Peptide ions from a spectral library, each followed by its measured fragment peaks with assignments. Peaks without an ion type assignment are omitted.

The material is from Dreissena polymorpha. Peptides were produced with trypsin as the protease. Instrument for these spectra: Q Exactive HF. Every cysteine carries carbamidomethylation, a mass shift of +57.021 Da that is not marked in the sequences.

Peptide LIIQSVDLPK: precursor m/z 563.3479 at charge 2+
```text
84.045 ... 60 "Imm-Q-NH3"
84.081 ... 132 "Imm-K-NH3"
86.097 ... 1000 "Imm-L/I"
101.071 ... 87 "Imm-Q"
129.102 ... 145 "y1-H2O"
130.086 ... 38 "y1-NH3"
147.113 ... 83 "y1"
199.181 ... 451 "a2"
226.155 ... 18 "y2-H2O"
227.175 ... 189 "b2"
242.150 ... 48 "internal IQ"
244.166 ... 200 "y2"
302.134 ... 35 "internal SVD"
357.250 ... 52 "y3"
384.714 ... 13 "y7-H2O^2"
415.217 ... 18 "internal SVDL"
430.192 ... 19 "internal QSVD"
472.276 ... 19 "y4"
658.377 ... 111 "y6"
769.407 ... 62 "y7-NH3"
786.435 ... 60 "y7"
899.520 ... 115 "y8"
```
Reliability: almost certain

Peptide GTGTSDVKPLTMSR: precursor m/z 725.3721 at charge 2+
```text
131.082 ... 69 "a2"
141.066 ... 57 "b2-H2O"
159.076 ... 122 "b2"
175.119 ... 83 "y1"
198.087 ... 82 "b3-H2O"
228.171 ... 29 "internal VK"
299.134 ... 26 "b4-H2O"
304.112 ... 16 "internal TSD"
317.145 ... 50 "b4"
361.135 ... 29 "internal GTSD"
386.165 ... 20 "b5-H2O"
393.192 ... 22 "y3"
494.239 ... 64 "y4"
501.194 ... 90 "b6-H2O"
519.207 ... 20 "b6"
567.302 ... 53 "y10^2"
600.259 ... 88 "b7-H2O"
607.320 ... 18 "y5"
618.273 ... 61 "b7"
646.339 ... 124 "y12^2"
687.345 ... 28 "y6-NH3"
704.375 ... 1000 "y6"
716.367 ... 61 "precursor-H2O^2"
716.870 ... 79 "precursor-H2O^2 13C"
832.472 ... 346 "y7"
931.540 ... 223 "y8"
1046.557 ... 151 "y9"
1133.594 ... 181 "y10"
1291.651 ... 30 "y12"
```
Reliability: almost certain

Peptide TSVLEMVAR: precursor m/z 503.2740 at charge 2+
```text
72.081 ... 820 "Imm-V"
74.061 ... 116 "a1"
84.045 ... 45 "Imm-E-H2O"
86.097 ... 1000 "Imm-L/I"
102.055 ... 87 "Imm-E"
104.054 ... 28 "Imm-M"
112.087 ... 46 "Imm-R-NH3"
158.092 ... 103 "y1-NH3"
161.092 ... 239 "a2"
171.076 ... 124 "b2-H2O"
171.113 ... 205 "internal VA"
175.119 ... 347 "y1"
185.165 ... 221 "internal VL-CO"
189.087 ... 254 "b2"
213.159 ... 42 "internal VL"
215.138 ... 40 "internal LE-CO"
229.129 ... 47 "y2-NH3"
243.135 ... 45 "internal LE"
246.156 ... 55 "y2"
270.145 ... 323 "b3-H2O"
345.225 ... 49 "y3"
476.265 ... 294 "y4"
587.293 ... 33 "y5-H2O"
605.307 ... 490 "y5"
718.391 ... 668 "y6"
817.459 ... 209 "y7"
```
Reliability: almost certain

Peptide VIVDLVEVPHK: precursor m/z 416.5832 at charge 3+
```text
102.055 ... 48 "Imm-E"
110.071 ... 152 "Imm-H"
129.102 ... 215 "y1-H2O"
130.086 ... 130 "y1-NH3"
147.113 ... 237 "y1"
185.165 ... 1000 "a2"
187.107 ... 196 "internal VD-CO"
191.117 ... 60 "y3^2"
201.123 ... 285 "internal DL-CO"
207.124 ... 62 "internal PH-CO"
213.160 ... 359 "b2"
215.102 ... 210 "internal VD"
229.118 ... 160 "internal DL"
235.119 ... 658 "internal PH"
266.161 ... 120 "y2-H2O"
284.171 ... 256 "y2"
328.186 ... 381 "internal IVD"
363.213 ... 162 "y3-H2O"
381.223 ... 927 "y3"
427.252 ... 126 "b4"
441.270 ... 36 "internal IVDL"
457.227 ... 47 "internal DLVE"
480.291 ... 136 "y4"
591.323 ... 112 "y5-H2O"
609.337 ... 250 "y5"
708.402 ... 117 "y6"
821.487 ... 58 "y7"
936.513 ... 56 "y8"
```
Reliability: almost certain

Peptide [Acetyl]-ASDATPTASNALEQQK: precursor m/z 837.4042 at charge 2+
```text
129.103 ... 182 "y1-H2O"
130.086 ... 33 "y1-NH3"
147.113 ... 39 "y1"
171.113 ... 56 "internal TP-CO"
173.092 ... 96 "a2"
181.098 ... 30 "internal TP-H2O"
183.076 ... 37 "b2-H2O"
187.072 ... 30 "internal DA"
199.107 ... 46 "internal TP"
201.087 ... 34 "b2"
203.066 ... 161 "internal SD"
256.093 ... 44 "internal SDA-H2O"
258.144 ... 36 "y2-NH3"
274.102 ... 216 "internal SDA"
288.119 ... 53 "a3"
298.102 ... 296 "b3-H2O"
316.114 ... 648 "b3"
359.156 ... 61 "a4"
369.142 ... 43 "b4-H2O"
375.153 ... 57 "internal SDAT"
385.219 ... 49 "y3-H2O"
386.204 ... 61 "y3-NH3"
387.151 ... 495 "b4"
403.233 ... 33 "y3"
470.187 ... 46 "b5-H2O"
488.201 ... 152 "b5"
514.263 ... 49 "y4-H2O"
515.251 ... 49 "y4-NH3"
532.275 ... 153 "y4"
542.256 ... 51 "internal PTASNA"
593.809 ... 133 "y11^2"
645.363 ... 89 "y5"
716.402 ... 59 "y6"
830.431 ... 35 "y7"
917.472 ... 150 "y8"
988.508 ... 128 "y9"
1089.557 ... 61 "y10"
1168.582 ... 41 "y11-H2O"
1169.597 ... 119 "y11-NH3"
1186.604 ... 1000 "y11"
1287.670 ... 51 "y12"
```
Reliability: almost certain